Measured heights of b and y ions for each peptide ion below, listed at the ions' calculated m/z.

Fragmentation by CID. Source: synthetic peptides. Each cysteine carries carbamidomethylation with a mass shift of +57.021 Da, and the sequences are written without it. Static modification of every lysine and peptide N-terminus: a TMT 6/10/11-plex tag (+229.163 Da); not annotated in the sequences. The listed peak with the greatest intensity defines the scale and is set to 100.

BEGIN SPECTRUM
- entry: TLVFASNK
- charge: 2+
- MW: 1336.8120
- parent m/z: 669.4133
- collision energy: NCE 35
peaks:
• 331.218=26.0 b1
• 376.276=14.0 y1
• 444.302=56.0 b2
• 490.319=17.0 y2
• 543.370=93.0 b3
• 577.351=41.0 y3
• 648.388=61.0 y4
• 690.439=37.0 b4
• 761.476=33.0 b5
• 795.456=100.0 y5
• 848.508=12.0 b6
• 894.525=48.0 y6
• 962.551=8.0 b7
• 1007.609=32.0 y7
END SPECTRUM

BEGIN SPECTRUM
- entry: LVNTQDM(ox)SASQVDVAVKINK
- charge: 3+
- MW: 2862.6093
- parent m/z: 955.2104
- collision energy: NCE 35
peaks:
• 376.276=28.6 y1
• 442.323=14.3 b2
• 490.319=28.6 y2
• 530.368=14.3 y5^2
• 556.366=14.3 b3
• 603.403=28.6 y3
• 615.421=100.0 y7^2
• 785.472=14.3 b5
• 830.014=14.3 y11^2
• 900.499=71.4 b6
• 960.661=14.3 y4
• 982.566=28.6 y14^2
• 1059.729=28.6 y5
• 1130.766=42.8 y6
• 1187.656=14.3 b18^2
• 1211.654=28.6 y18^2
• 1229.835=28.6 y7
• 1244.678=28.6 b19^2
• 1261.188=14.3 y19^2
• 1344.861=28.6 y8
END SPECTRUM

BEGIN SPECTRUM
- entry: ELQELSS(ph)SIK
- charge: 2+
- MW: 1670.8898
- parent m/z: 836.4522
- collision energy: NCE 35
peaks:
• 359.213=19.0 b1
• 376.276=81.0 y1
• 415.715=2.0 y5^2
• 472.297=25.0 b2
• 489.360=24.0 y2
• 536.778=2.0 y7^2
• 576.392=100.0 y3
• 600.355=38.0 b3
• 657.349=5.0 y9^2
• 729.398=65.0 b4
• 743.390=89.0 y4
• 842.482=36.0 b5
• 929.514=20.0 b6
• 943.506=20.0 y6
• 1072.549=7.0 y7
• 1096.512=3.0 b7
• 1183.545=10.0 b8
• 1296.629=21.0 b9
• 1313.692=13.0 y9
END SPECTRUM

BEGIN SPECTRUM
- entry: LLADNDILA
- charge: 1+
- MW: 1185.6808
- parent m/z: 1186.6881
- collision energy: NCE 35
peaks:
• 343.254=3.0 b1
• 456.338=8.0 b2
• 527.375=7.0 b3
• 642.402=37.0 b4
• 756.445=8.0 b5
• 871.472=100.0 b6
• 984.556=65.0 b7
• 1097.640=65.0 b8
END SPECTRUM

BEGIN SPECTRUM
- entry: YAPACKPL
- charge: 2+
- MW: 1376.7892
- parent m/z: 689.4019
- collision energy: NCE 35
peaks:
• 229.155=14.0 y2
• 393.234=45.0 b1
• 457.770=2.0 y6^2
• 464.271=52.0 b2
• 493.289=2.0 y7^2
• 561.323=29.0 b3
• 575.328=100.0 b6^2
• 586.413=5.0 y3
• 623.855=11.0 b7^2
• 632.361=25.0 b4
• 746.443=7.0 y4
• 792.391=5.0 b5
• 817.480=5.0 y5
• 914.533=77.0 y6
• 985.570=30.0 y7
• 1149.649=11.0 b6
END SPECTRUM

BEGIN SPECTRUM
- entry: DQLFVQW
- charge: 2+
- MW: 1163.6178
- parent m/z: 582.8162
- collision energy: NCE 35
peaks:
• 205.097=26.0 y1
• 333.156=54.0 y2
• 432.224=25.0 y3
• 473.256=4.0 b2
• 692.377=2.0 y5
• 733.408=72.0 b4
• 832.477=80.0 b5
• 960.535=100.0 b6
END SPECTRUM

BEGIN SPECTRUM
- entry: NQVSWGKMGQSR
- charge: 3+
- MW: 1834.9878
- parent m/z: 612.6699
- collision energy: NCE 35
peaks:
• 344.213=16.7 b1
• 447.231=13.3 y4
• 472.272=33.3 b2
• 496.779=26.7 y7^2
• 571.340=36.7 b3
• 578.271=16.7 y5
• 589.819=23.3 y8^2
• 629.869=50.0 b7^2
• 633.335=16.7 y9^2
• 658.372=26.7 b4
• 682.869=33.3 y10^2
• 695.389=30.0 b8^2
• 723.900=26.7 b9^2
• 746.898=36.7 y11^2
• 787.929=50.0 b10^2
• 831.445=100.0 b11^2
• 844.451=6.7 b5
• 901.473=3.3 b6
• 992.551=10.0 y7
END SPECTRUM

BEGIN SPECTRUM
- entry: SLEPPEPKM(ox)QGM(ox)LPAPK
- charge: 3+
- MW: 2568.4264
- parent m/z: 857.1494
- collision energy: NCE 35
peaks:
• 473.328=25.0 y2
• 559.329=75.0 b3
• 641.418=33.3 y4
• 834.955=25.0 b11^2
• 844.486=8.3 y11^2
• 882.477=25.0 b6
• 965.015=25.0 b13^2
• 1006.060=100.0 y14^2
• 1049.060=8.3 b15^2
END SPECTRUM

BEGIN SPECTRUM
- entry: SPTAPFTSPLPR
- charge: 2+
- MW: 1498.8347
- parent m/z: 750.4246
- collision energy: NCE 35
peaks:
• 272.172=3.0 y2
• 317.202=47.0 b1
• 457.758=3.0 y8^2
• 482.309=9.0 y4
• 493.277=1.0 y9^2
• 515.303=11.0 b3
• 543.801=2.0 y10^2
• 569.341=9.0 y5
• 586.340=34.0 b4
• 592.327=4.0 y11^2
• 670.388=5.0 y6
• 817.457=3.0 y7
• 830.461=5.0 b6
• 914.509=50.0 y8
• 931.509=8.0 b7
• 985.547=10.0 y9
• 1018.541=13.0 b8
• 1086.594=5.0 y10
• 1183.647=100.0 y11
• 1228.677=15.0 b10
• 1325.730=2.0 b11
END SPECTRUM

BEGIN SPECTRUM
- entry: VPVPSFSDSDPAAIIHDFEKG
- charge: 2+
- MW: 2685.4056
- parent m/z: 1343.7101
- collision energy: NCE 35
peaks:
• 426.291=1.0 b2
• 433.297=3.0 y2
• 525.360=11.0 b3
• 562.340=2.0 y3
• 709.408=20.0 y4
• 713.898=3.0 y11^2
• 814.928=2.0 y13^2
• 824.435=10.0 y5
• 856.513=2.0 b6
• 915.957=2.0 y15^2
• 931.996=12.0 b16^2
• 943.545=2.0 b7
• 961.494=18.0 y6
• 989.491=2.0 y16^2
• 1058.572=20.0 b8
• 1074.578=18.0 y7
• 1081.534=15.0 y18^2
• 1127.565=2.0 b19^2
• 1145.604=1.0 b9
• 1179.594=41.0 y20^2
• 1187.662=9.0 y8
• 1258.699=6.0 y9
• 1260.631=69.0 b10
• 1306.194=10.0 b20^2
• 1426.789=100.0 y11
• 1428.721=6.0 b12
• 1499.758=3.0 b13
• 1541.816=2.0 y12
• 1612.842=6.0 b14
• 1628.848=20.0 y13
• 1725.926=6.0 b15
• 1743.875=2.0 y14
• 1830.907=3.0 y15
• 1862.985=2.0 b16
• 1977.976=8.0 y16
END SPECTRUM

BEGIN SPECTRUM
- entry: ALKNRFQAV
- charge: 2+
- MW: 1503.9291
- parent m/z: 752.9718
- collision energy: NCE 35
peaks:
• 301.207=8.0 b1
• 414.291=5.0 b2
• 443.300=4.0 b4^2
• 464.250=2.0 y4
• 521.350=23.0 b5^2
• 546.330=3.0 y7^2
• 594.885=21.0 b6^2
• 602.872=8.0 y8^2
• 620.352=12.0 y5
• 658.914=48.0 b7^2
• 694.432=100.0 b8^2
• 734.394=27.0 y6
• 771.549=8.0 b3
• 885.592=6.0 b4
• 1041.693=2.0 b5
• 1091.652=11.0 y7
• 1188.762=2.0 b6
• 1204.736=15.0 y8
END SPECTRUM

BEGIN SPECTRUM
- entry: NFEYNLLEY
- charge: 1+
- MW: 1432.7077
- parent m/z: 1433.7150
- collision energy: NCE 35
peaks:
• 491.282=4.0 b2
• 620.324=20.0 b3
• 783.387=17.0 b4
• 897.430=53.0 b5
• 1010.514=76.0 b6
• 1123.599=76.0 b7
• 1252.641=100.0 b8
END SPECTRUM